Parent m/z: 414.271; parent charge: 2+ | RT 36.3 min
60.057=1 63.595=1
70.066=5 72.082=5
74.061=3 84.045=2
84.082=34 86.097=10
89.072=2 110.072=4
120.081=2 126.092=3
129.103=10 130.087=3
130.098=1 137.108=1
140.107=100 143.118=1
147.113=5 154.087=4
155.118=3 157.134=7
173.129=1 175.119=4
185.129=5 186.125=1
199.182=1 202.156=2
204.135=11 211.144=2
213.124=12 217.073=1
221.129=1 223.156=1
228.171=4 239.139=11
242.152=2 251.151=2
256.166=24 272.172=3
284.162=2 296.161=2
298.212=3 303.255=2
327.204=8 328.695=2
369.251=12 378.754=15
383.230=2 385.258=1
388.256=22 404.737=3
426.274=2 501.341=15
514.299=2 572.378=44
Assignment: AK[Propionyl]ALK[Propionyl]GK
ID confidence: fairly high
PTMs: propionylation on K2 and propionylation on K5
Molecular formula: C38H70N10O10
Calculated mass: 826.5276 Da
Bonds covered: 6 of 6
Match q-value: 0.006
Species: Homo sapiens
Peak identities: 84.082 -> immonium K-17, 86.097 -> immonium L/I, 129.103 -> y1-18, 130.087 -> y1-17, 147.113 -> y1, 186.125 -> y2-18, 204.135 -> y2, 228.171 -> a2, 239.139 -> b2-17, 256.166 -> b2, 327.204 -> b3, 369.251 -> internal-K[Propionyl]AL, 378.754 -> y6^2, 388.256 -> y3, 426.274 -> internal-ALK[Propionyl]G, 501.341 -> y4, 572.378 -> y5

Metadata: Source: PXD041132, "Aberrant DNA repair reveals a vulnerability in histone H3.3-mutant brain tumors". Species sampled: Homo sapiens. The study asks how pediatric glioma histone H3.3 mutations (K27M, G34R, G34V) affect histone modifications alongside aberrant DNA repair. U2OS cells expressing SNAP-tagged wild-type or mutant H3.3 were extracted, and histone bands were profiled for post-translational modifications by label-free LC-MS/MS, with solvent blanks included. Digested with trypsin. The peptide ions were fragmented by HCD; the mass spectrometer was Q Exactive HF.